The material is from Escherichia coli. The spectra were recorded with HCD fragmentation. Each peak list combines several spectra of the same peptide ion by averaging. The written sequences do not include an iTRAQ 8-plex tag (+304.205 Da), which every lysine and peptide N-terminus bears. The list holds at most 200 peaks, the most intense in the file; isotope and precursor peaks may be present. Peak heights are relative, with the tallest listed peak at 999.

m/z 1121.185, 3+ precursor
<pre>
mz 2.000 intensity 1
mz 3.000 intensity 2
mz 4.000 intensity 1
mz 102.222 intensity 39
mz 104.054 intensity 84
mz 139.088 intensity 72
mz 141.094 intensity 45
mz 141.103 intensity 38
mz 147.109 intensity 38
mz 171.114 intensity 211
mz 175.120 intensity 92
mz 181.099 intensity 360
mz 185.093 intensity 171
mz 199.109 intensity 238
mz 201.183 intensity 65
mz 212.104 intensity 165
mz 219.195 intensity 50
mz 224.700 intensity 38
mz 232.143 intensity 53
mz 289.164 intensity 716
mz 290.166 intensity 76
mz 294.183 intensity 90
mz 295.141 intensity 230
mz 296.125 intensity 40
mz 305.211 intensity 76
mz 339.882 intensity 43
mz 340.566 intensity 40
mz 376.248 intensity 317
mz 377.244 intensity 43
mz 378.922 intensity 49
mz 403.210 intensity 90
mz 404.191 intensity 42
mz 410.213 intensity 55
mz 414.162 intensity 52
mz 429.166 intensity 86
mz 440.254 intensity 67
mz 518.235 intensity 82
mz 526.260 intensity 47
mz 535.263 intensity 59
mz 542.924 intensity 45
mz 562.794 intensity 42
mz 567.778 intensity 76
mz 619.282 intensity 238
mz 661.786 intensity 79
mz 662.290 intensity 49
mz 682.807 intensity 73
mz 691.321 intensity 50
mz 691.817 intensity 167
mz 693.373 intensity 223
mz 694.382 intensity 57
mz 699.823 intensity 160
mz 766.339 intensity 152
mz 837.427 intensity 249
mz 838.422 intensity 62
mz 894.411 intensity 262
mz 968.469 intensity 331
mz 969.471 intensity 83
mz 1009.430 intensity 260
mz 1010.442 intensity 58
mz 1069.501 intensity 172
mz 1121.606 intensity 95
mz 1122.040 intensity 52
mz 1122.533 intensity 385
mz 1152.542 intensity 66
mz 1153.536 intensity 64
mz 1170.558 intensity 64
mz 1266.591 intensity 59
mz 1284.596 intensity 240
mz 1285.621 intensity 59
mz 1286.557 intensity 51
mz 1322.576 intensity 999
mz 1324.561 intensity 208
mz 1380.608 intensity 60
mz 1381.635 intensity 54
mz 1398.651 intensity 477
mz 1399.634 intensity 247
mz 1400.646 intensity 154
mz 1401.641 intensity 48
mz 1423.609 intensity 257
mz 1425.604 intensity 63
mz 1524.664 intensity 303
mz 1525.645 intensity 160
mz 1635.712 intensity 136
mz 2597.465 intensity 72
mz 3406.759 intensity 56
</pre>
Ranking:
1. ATTDSGMTTNNPTLQTTPTDDQFTNN[Deamidated]GGR 0.98
Chemical formula: C129[13C]7H217N40[15N]O56S; Calculated monoisotopic mass: 3360.5319 Da; Bond coverage: 20 of 28; From protein: Penicillin-binding protein activator LpoA (lpoA, P45464); Protein positions: 506-534; Organism: Escherichia coli; Residues the ladder does not order: T2-D4, S5-G6, P12-Q15, P18-D20
Matched peaks:
ion	m/z
imm(M)	104.054
internal-PT-CO	171.114
y1	175.120
internal-PT-H2O	181.099
internal-PT	199.109
internal-NP	212.104
y2	232.143
y3	289.164
y3 isotope	290.166
tag ion	305.211
b1	376.248
b1 isotope	377.244
y4	404.191
internal-PTDD	429.166
internal-PTLQ	440.254
y5	518.235
y6	619.282
y12 2+	661.786
y12 2+ isotope	662.290
b4	693.373
b4 isotope	694.382
y7	766.339
b6	837.427
b6 isotope	838.422
y8	894.411
b7	968.469
b7 isotope	969.471
y9	1009.430
y9 isotope	1010.442
b8	1069.501
b9-H2O	1152.542
b9-H2O isotope	1153.536
b9	1170.558
b10-H2O	1266.591
b10	1284.596
y12	1322.576
b11-H2O	1380.608
b11-NH3	1381.635
b11	1398.651
b11 isotope	1399.634
b11 2nd isotope	1400.646
b11 3rd isotope	1401.641
y13	1423.609
y14	1524.664
y14 isotope	1525.645
y15-NH3	1635.712